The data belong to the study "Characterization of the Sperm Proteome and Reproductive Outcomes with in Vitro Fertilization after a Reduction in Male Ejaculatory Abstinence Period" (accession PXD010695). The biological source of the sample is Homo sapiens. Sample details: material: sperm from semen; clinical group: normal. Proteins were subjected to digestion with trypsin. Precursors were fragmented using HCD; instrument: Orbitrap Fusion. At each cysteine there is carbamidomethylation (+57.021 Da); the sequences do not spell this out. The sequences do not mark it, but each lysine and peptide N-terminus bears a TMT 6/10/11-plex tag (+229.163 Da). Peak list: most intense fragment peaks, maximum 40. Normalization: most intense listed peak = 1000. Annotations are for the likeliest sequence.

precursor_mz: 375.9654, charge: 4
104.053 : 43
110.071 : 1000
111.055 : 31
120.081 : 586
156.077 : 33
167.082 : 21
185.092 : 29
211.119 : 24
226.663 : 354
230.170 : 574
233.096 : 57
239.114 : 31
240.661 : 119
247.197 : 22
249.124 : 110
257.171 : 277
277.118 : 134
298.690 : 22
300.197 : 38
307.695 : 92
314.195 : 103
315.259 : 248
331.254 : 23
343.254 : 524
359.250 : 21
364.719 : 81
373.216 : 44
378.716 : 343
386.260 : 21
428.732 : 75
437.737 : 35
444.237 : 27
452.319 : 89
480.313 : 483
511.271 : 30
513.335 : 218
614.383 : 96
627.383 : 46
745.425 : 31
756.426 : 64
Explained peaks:
513.335 y2+ +HK
257.171 y2++
614.383 y3+ +T
307.695 y3++
745.425 y4+ +M
373.216 y4++
437.737 y5++ +E
511.271 y6++ +F
343.254 b1+ +L
480.313 b2+ +H
240.661 b2++
627.383 b3+ +F
314.195 b3++
756.426 b4+ +E
378.716 b4++
444.237 b5++ +M
359.250 y1-NH3+
298.690 y3-H2O++
428.732 y5-H2O++
315.259 a1+
452.319 a2+
211.119 TH-CO internal
233.096 MT internal
239.114 TH internal
249.124 FE-CO internal
277.118 FE internal
104.053 immonium M
110.071 immonium H
120.081 immonium F
230.170 whole tag
Matches: {"LHFEMTHK": "99%"}
Modifications: only the fixed ones
Elemental formula: C63[13C]8H111N15[15N]2O16S
Calculated mass: 1499.8324 Da
Intensity explained: 89%
Cleavages seen: 6 of 7
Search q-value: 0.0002
Protein: A-kinase anchor protein 3 (AKAP3, O75969)
Residues: 97-104
Protein's organism: Homo sapiens
Neutral mass: 1499.832 Da
Order not shown by the fragments: H7-K8